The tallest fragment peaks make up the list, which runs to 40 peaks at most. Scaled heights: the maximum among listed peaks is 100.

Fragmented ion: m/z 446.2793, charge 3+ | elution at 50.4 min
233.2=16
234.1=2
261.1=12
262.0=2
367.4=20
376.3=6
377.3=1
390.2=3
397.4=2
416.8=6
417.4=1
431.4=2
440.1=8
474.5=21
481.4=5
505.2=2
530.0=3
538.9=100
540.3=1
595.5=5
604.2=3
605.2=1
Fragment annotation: 376.3 is y1; 416.8 is y5++; 505.2 is b2; 367.4 is y4++ or b4++; 377.3 is y1 isotope
Top candidate: K(+229.16)FVEEVK(+229.16)
How sure: 70%
Could also be: (+229.16)-SVGFLVEK(+229.16) [10%]; (+229.16)-KFVEEVK(+229.16) [5%]
Measured neutral mass: 1335.816 Da

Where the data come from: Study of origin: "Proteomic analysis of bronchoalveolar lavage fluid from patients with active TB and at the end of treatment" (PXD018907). Organism: Homo sapiens. Exploratory study of the host proteome in bronchoalveolar lavage fluid supernatant from tuberculosis patients, comparing active pretreatment TB cases with clinically cured patients at the end of standard 6-month therapy (one of whom later relapsed). All ten patient samples were multiplexed in a single TMT 10-plex set and fractionated into 10 fractions before LC-MS. Sample conditions: material: bronchoalveolar lavage fluid supernatant; mixed groups: active TB pretreatment and end of treatment in one TMT set; extract: albumin and IgG depleted, C18 StageTip fractionated peptides; fraction: fraction 3. The proteins were cleaved with trypsin. MS/MS on Orbitrap Fusion Lumos, fragmentation by CID. Fragment masses are of low resolution, good to about 0.5 m/z.